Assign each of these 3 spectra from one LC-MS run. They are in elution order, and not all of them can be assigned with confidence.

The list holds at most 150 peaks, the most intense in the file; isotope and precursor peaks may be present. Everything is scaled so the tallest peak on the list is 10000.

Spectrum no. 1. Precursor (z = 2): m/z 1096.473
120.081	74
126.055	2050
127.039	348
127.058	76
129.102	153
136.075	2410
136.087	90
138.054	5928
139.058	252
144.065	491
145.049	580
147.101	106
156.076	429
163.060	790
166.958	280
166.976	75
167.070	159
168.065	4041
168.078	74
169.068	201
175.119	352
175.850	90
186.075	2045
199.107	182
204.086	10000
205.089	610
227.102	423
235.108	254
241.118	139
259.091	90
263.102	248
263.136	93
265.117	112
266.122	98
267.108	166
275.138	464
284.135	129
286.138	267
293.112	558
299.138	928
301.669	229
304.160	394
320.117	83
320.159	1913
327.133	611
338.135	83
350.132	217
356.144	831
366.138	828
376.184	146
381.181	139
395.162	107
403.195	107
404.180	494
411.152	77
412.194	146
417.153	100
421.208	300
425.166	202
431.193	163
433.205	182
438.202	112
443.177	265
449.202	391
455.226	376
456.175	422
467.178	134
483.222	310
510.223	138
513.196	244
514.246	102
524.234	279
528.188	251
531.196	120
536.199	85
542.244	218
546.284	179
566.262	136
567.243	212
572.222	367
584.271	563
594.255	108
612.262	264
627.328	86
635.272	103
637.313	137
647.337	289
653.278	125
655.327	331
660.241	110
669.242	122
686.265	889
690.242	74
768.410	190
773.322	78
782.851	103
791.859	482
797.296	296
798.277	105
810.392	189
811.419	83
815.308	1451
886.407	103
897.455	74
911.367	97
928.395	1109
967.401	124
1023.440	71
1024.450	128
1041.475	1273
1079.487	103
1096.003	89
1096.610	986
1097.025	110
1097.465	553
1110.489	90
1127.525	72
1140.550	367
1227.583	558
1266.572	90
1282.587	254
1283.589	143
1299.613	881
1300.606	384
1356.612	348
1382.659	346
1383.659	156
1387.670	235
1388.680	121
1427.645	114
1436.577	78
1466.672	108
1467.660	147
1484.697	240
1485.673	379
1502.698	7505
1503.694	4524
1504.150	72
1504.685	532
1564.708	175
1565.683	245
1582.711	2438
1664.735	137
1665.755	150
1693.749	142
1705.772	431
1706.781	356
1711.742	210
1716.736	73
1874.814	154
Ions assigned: 136.075 is imm(Y) | 138.054 is oxonium HexNAc fragment | 139.058 is oxonium HexNAc fragment M+1 | 144.065 is oxonium HexNAc fragment | 168.065 is oxonium HexNAc-2H2O | 169.068 is oxonium HexNAc-2H2O M+1 | 175.119 is y1 | 186.075 is oxonium HexNAc-H2O | 204.086 is oxonium HexNAc | 205.089 is oxonium HexNAc M+1 | 235.108 is a2 | 259.091 is internal-EE | 263.102 is b2 | 265.117 is internal-YT | 304.160 is y2 | 366.138 is oxonium HexHexNAc | 376.184 is b3 | 433.205 is y3 | 528.188 is oxonium Hex2HexNAc | 546.284 is y4 | 647.337 is y5 | 810.392 is y6 | 1299.613 is Y0 | 1300.606 is Y0 M+1 | 1502.698 is Y1 | 1503.694 is Y1 M+1 | 1504.685 is Y1 M+2 | 1705.772 is Y2 | 1706.781 is Y2 M+1
Candidates, best first: {"DFLN[+892.3172]YTLEER": "90%"}
Protein: Solute carrier family 2, facilitated glucose transporter member 3 (Slc2a3, P32037)

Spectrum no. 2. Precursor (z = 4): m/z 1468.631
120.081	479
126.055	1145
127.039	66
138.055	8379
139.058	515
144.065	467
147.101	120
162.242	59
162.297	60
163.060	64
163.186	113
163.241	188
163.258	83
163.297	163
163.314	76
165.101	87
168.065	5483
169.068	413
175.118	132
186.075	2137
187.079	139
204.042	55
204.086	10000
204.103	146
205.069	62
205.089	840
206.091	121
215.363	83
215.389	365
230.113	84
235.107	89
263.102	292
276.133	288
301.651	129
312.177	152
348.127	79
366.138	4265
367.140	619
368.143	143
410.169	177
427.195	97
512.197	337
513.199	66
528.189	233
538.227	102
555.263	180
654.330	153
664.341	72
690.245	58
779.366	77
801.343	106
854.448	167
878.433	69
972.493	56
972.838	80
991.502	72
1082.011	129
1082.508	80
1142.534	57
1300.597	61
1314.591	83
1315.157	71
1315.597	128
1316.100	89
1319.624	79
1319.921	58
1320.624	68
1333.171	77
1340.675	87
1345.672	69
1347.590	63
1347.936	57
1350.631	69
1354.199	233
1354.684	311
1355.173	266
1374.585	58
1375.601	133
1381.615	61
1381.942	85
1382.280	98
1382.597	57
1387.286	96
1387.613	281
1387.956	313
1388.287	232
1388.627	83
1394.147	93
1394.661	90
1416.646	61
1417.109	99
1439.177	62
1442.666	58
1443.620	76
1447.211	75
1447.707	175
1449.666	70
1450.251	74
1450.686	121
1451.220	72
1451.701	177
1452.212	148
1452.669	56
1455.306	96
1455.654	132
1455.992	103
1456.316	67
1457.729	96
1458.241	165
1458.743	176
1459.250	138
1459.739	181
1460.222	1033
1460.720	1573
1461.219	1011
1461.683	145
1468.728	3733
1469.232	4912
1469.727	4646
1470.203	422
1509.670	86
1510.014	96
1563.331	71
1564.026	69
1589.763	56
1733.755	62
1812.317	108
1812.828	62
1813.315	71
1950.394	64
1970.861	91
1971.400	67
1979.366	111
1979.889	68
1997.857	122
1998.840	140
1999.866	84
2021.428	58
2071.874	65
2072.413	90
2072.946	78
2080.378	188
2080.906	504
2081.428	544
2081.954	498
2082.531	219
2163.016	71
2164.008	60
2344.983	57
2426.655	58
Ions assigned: none made
Candidates, best first: not identified

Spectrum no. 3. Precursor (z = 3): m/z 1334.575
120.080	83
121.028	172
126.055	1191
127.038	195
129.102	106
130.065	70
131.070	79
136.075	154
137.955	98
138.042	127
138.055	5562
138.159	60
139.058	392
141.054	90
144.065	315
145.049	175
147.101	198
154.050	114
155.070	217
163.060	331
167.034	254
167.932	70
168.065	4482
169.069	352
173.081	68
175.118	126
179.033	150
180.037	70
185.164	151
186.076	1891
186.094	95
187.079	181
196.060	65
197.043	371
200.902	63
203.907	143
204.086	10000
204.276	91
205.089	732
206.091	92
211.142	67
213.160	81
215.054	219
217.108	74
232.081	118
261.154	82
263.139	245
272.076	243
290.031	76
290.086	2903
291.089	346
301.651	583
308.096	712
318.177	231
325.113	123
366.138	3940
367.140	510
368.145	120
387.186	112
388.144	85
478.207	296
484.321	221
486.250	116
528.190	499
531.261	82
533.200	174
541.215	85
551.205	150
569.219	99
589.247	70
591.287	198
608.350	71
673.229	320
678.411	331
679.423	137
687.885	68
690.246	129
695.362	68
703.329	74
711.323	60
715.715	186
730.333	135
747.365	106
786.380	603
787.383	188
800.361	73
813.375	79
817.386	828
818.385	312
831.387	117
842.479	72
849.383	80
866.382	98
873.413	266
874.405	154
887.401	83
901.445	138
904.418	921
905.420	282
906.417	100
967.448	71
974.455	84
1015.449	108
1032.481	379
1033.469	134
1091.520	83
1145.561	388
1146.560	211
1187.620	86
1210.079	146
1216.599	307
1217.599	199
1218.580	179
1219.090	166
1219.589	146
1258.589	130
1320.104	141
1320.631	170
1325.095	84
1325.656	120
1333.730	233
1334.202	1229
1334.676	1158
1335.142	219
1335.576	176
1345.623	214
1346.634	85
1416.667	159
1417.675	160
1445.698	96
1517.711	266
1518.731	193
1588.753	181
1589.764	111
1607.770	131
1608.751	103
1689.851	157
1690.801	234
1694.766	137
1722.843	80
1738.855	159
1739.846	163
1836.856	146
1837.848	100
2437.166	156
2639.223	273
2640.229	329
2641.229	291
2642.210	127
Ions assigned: 129.102 is y1-H2O | 138.055 is oxonium HexNAc fragment | 139.058 is oxonium HexNAc fragment M+1 | 144.065 is oxonium HexNAc fragment | 168.065 is oxonium HexNAc-2H2O | 169.069 is oxonium HexNAc-2H2O M+1 | 186.076 is oxonium HexNAc-H2O | 187.079 is oxonium HexNAc-H2O M+1 | 204.086 is oxonium HexNAc | 205.089 is oxonium HexNAc M+1 | 206.091 is oxonium HexNAc M+2 | 290.086 is oxonium NeuGc-H2O | 291.089 is oxonium NeuGc-H2O M+1 | 308.096 is oxonium NeuGc | 318.177 is y3 | 366.138 is oxonium HexHexNAc | 367.140 is oxonium HexHexNAc M+1 | 368.145 is oxonium HexHexNAc M+2 | 387.186 is b4 | 478.207 is y4 | 486.250 is b5 | 528.190 is oxonium Hex2HexNAc | 591.287 is y5 | 730.333 is b7-NH3 | 747.365 is b7 | 786.380 is y15-NH3++ | 817.386 is y7 | 818.385 is y7 M+1 | 831.387 is b8-NH3 | 901.445 is b9-H2O | 904.418 is y8 | 905.420 is y8 M+1 | 906.417 is y8 M+2 | 1015.449 is y9-NH3 | 1032.481 is y9 | 1145.561 is y10 | 1146.560 is y10 M+1 | 1216.599 is y11 | 1217.599 is y11 M+1 | 1218.580 is Y0++ | 1219.090 is Y0++ M+1 | 1219.589 is Y0++ M+2 | 1320.104 is Y1++ | 1345.623 is y12 | 1346.634 is y12 M+1 | 1416.667 is y13 | 1417.675 is y13 M+1 | 1517.711 is y14 | 1588.753 is y15 | 1589.764 is y15 M+1 | 1836.856 is y17 | 1837.848 is y17 M+1 | 2639.223 is Y1 | 2640.229 is Y1 M+1 | 2641.229 is Y1 M+2
Candidates, best first: {"SLGEVN[+1564.5397]FTATAEALQSPELC[+57.0215]GNK as its M+1 isotope": "90%"}
Protein: Pregnancy zone protein (Pzp, Q61838)

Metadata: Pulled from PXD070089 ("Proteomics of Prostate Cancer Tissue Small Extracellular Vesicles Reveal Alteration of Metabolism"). The sample was taken from Mus musculus. Sample conditions: material: prostate tissue small extracellular vesicles; extract: ultracentrifugation with iodixanol density cushion. Proteins were subjected to digestion with trypsin. Instrument = Q Exactive HF; fragmentation = HCD.